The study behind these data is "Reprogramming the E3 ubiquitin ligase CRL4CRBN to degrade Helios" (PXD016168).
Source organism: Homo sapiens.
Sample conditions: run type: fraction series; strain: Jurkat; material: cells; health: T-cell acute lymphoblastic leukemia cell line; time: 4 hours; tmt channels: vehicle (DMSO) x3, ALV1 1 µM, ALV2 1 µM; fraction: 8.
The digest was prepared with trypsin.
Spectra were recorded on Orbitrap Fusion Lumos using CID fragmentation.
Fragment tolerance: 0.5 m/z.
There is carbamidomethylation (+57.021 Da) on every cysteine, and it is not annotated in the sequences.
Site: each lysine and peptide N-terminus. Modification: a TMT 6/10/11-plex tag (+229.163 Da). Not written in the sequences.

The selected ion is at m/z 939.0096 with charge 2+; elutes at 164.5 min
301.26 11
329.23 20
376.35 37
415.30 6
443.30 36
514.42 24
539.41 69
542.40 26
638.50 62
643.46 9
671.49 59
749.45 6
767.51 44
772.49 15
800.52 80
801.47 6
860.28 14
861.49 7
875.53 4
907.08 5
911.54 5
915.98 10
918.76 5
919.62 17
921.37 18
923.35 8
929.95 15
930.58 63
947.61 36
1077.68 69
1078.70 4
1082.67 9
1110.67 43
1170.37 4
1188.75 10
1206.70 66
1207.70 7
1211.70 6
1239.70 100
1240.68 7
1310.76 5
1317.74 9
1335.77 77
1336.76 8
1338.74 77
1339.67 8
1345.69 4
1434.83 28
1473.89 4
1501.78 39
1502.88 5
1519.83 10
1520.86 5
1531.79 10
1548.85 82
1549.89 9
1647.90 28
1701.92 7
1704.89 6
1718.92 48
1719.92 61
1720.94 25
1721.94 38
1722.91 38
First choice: VNVEEFYEVYK
Estimated confidence: 99%
Mods: only the fixed ones
Monoisotopic mass: 1876.0024 Da
Share of listed intensity explained: 79%
Labelled peaks:
* 376.35 = y1
* 539.41 = y2
* 638.50 = y3
* 767.51 = y4
* 930.58 = y5
* 1077.68 = y6
* 1206.70 = y7
* 1335.77 = y8
* 1434.83 = y9
* 1548.85 = y10
* 329.23 = b1
* 443.30 = b2
* 542.40 = b3
* 671.49 = b4
* 800.52 = b5
* 947.61 = b6
* 1110.67 = b7
* 1239.70 = b8
* 1338.74 = b9
* 1501.78 = b10
* 749.45 = y4-18
* 1188.75 = y7-18
* 1317.74 = y8-18
* 1531.79 = y10-17
* 301.26 = a1
* 415.30 = a2
* 514.42 = a3
* 643.46 = a4
* 772.49 = a5
* 919.62 = a6
* 1082.67 = a7
* 1211.70 = a8
* 1310.76 = a9
* 1473.89 = a10
* 929.95 = precursor-18^2
* 801.47 = b5+i
* 1078.70 = y6+i
* 1207.70 = y7+i
* 1240.68 = b8+i
* 1336.76 = y8+i
* 1339.67 = b9+i
* 1502.88 = b10+i
* 1549.89 = y10+i